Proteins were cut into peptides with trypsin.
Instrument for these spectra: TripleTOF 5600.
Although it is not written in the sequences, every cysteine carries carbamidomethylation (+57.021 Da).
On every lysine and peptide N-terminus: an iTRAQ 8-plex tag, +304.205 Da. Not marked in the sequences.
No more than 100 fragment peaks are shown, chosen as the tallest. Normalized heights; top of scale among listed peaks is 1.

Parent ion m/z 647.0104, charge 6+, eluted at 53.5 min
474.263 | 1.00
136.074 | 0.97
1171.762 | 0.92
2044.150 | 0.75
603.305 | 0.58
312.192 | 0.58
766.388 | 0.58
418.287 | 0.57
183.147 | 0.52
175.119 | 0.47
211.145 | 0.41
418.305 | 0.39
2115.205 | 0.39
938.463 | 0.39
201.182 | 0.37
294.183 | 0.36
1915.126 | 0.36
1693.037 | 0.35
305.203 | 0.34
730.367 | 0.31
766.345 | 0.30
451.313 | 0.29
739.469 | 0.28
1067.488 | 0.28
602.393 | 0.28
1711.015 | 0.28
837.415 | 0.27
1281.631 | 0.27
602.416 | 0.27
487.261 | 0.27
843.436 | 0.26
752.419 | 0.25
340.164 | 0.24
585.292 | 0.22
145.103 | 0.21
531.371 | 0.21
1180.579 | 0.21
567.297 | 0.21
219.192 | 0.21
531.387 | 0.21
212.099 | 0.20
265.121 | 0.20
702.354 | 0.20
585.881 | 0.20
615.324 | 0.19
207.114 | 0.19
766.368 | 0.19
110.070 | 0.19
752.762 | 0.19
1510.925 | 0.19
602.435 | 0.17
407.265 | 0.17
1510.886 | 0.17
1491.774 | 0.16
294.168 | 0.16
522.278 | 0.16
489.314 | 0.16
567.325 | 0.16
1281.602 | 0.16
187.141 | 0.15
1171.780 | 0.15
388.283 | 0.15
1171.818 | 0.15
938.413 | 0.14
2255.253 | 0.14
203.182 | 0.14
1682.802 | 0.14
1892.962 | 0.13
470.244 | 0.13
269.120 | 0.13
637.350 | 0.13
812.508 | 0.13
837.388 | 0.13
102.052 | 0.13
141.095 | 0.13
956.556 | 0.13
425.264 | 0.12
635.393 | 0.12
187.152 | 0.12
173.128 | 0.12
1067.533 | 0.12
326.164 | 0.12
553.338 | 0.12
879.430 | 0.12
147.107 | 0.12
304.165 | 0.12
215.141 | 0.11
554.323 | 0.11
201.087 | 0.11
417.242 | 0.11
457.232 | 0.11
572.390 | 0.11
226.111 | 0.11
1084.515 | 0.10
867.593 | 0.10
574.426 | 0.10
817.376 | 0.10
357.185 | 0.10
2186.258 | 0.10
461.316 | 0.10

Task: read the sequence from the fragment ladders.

The neutral mass calculated from the precursor m/z 647.0104 and charge 6+ is 3876.019 Da.

For the y series, read from the C-terminus and start from water plus a proton (19.018):
y1 175.119: +156.101 = R
y2 304.165: +129.046 = E
y3 417.242: +113.077 = L/I
y4 474.263: +57.021 = G
y5 603.305: +129.042 = E
y6 766.368: +163.063 = Y
y7 837.415: +71.047 = A
y8 938.463: +101.048 = T
y9 1067.488: +129.025 = E
y10 1180.579: +113.091 = L/I
y11 1281.631: +101.052 = T
y13 1491.774: +210.143 = possibly L/I + P (order not shown)
Spacing between the final y ion and MH+: 2385.25 = a stretch of undetermined residues

b series, reading in from the N-terminus, initial value a proton (1.007):
b1 418.305: +417.298 = L/I with the terminal +304.21
b2 531.387: +113.082 = L/I
b3 602.416: +71.029 = A
b4 739.469: +137.053 = H
b5 1171.780: +432.311 = K(+304.21)
b? 1510.925: +339.145 = a stretch of undetermined residues
b? 1915.126: +404.201 = a stretch of undetermined residues
b? 2044.150: +129.024 = E
b? 2115.205: +71.055 = A
b? 2186.258: +71.053 = A

The complement of y 1491.774 lies 200.00 from b 2186.258: a stretch of undetermined residues

That gives LLAHK<339.145><404.201>EAA<200.00><210.143>TLETAYEGLER; these steps do not settle the rest. I and L are not distinguished.

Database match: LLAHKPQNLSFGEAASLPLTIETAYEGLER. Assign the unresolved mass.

Gap 339.145 -> PQN (339.154)
Gap 404.201 -> LSFG (404.206)
Gap 200.00 -> SL (200.116)
Gap 210.143 -> PL (210.137)
The whole peptide comes to 3876.125 Da, against 3876.019 measured.

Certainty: 99%
Peak annotations: 175.12 -> y(1); 304.17 -> y(2); 417.24 -> y(3); 474.26 -> y(4); 603.31 -> y(5); 766.37 -> y(6); 837.42 -> y(7); 938.46 -> y(8); 1067.49 -> y(9); 1180.58 -> y(10); 1281.63 -> y(11); 1491.77 -> y(13); 418.31 -> b(1); 531.39 -> b(2); 602.42 -> b(3); 739.47 -> b(4); 1171.78 -> b(5); 1510.93 -> b(8); 812.51 -> b(9)++; 1711.02 -> b(10); 1915.13 -> b(12); 2044.15 -> b(13); 2115.21 -> b(14); 2186.26 -> b(15); 457.23 -> y(4)-NH3; 585.29 -> y(5)-H2O; 1693.04 -> b(10)-H2O; 2255.25 -> b(16)-H2O; 574.43 -> a(3); 183.15 -> internal LP-CO; 187.14 -> internal LT-CO; 201.09 -> internal EA; 211.15 -> internal LP; 215.14 -> internal LT; 294.18 -> internal PLT-H2O; 312.19 -> internal PLT; 340.16 -> internal PQN; 554.32 -> internal PLTIE; 102.05 -> Imm-E; 110.07 -> Imm-H; 136.07 -> Imm-Y
Further peaks fit a co-eluting peptide: FDYILTQQALVAVDSGAPTNR/4 at m/z 646.58, with 487.26 -> y(4); 615.32 -> y(6); 702.35 -> y(7); 730.37 -> b(3); 817.38 -> y(8)